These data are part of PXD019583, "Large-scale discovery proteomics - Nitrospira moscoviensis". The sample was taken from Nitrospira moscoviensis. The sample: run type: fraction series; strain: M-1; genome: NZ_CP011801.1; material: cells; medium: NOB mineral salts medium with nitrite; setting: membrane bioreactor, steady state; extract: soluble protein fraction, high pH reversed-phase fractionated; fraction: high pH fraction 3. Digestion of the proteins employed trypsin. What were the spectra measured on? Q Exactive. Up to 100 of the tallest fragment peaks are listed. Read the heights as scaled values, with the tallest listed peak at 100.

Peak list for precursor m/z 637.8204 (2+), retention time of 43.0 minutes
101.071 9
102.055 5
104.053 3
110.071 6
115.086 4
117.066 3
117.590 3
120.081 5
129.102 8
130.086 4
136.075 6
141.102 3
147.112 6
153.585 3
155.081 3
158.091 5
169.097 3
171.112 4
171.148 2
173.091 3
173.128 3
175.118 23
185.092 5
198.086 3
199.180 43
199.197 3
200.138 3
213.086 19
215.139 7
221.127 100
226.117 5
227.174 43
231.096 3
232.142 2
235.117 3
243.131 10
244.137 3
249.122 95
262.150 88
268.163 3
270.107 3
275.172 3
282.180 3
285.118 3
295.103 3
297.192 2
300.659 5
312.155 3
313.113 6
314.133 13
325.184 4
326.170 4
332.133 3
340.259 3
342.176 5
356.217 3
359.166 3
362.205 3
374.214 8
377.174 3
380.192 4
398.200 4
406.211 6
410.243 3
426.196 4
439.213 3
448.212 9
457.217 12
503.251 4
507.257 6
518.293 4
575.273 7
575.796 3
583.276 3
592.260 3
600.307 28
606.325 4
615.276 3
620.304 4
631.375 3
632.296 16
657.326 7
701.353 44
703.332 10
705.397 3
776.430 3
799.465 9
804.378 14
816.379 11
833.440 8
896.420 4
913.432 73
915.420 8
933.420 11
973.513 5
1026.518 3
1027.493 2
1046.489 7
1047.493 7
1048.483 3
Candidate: TFIPDTPEAQR, 0.99
Modified residues: none; Observed mass: 1273.626 Da; Residues whose order the peaks leave open: T1-F2, A9-Q10
What each peak is: immonium Q = 101.071, immonium E = 102.055, immonium F = 120.081, y1-NH3 = 158.091, y1 = 175.118, internal PD-CO = 185.092, internal PD = 213.086, a2 = 221.127, b2 = 249.122, y5²⁺ = 300.659, internal PDT = 314.133, internal IPD = 326.170, y6-H2O²⁺ = 342.176, b3 = 362.205, y3 = 374.214, internal PEAQ = 426.196, y8-H2O²⁺ = 448.212, y8²⁺ = 457.217, y4 = 503.251, y5-NH3 = 583.276, y5 = 600.307, b6-H2O = 657.326, y6 = 701.353, y7 = 816.379, y8 = 913.432, y9 = 1026.518